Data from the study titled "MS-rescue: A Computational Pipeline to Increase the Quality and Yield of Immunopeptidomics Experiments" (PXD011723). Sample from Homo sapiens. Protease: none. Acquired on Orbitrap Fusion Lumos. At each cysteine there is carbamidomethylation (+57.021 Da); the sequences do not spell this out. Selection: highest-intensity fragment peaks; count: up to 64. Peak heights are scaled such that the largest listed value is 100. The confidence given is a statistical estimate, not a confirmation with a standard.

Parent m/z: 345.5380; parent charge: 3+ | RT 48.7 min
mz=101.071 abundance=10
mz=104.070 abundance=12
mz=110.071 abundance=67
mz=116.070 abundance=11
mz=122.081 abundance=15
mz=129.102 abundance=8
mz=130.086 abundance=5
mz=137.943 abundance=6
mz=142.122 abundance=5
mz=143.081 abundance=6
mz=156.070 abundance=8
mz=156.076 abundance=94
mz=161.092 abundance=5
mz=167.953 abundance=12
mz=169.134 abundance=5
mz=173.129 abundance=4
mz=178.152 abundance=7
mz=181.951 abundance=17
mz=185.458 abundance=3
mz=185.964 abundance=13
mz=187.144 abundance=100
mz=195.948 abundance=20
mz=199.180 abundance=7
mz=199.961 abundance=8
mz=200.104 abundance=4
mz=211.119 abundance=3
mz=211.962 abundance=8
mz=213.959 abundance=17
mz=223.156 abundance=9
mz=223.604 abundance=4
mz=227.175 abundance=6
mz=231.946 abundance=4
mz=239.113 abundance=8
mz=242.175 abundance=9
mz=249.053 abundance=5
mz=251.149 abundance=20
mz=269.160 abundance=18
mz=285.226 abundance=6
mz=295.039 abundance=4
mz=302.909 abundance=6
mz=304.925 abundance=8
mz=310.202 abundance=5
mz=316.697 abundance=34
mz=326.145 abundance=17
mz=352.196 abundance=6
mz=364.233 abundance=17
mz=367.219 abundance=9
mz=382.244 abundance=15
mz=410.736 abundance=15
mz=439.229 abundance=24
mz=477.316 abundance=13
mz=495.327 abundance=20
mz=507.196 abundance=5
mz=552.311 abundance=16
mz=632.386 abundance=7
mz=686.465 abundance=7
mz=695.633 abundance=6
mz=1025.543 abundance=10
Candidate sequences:
#1 TLSTHLLIH (confidence 95%)
#2 SLTTHLLIH (confidence 5%)
Modifications: none | Molecular formula: C47H79N13O13 | Theoretical neutral mass: 1033.5920 Da | Precursor mass error: +0.1 ppm | Residues the ladder does not order: T1-L2
Interpreted peaks (best match): {"156.076": "y1", "269.160": "y2", "382.244": "y3", "495.327": "y4", "632.386": "y5", "316.697": "y5^2+", "367.219": "y6^2+", "410.736": "y7^2+", "251.149": "y2-H2O", "364.233": "y3-H2O", "477.316": "y4-H2O", "187.144": "a2", "199.180": "internal LL-CO", "211.119": "internal TH-CO", "227.175": "internal LL", "239.113": "internal TH", "326.145": "internal STH", "352.196": "internal THL", "439.229": "internal LSTH", "110.071": "H immonium"}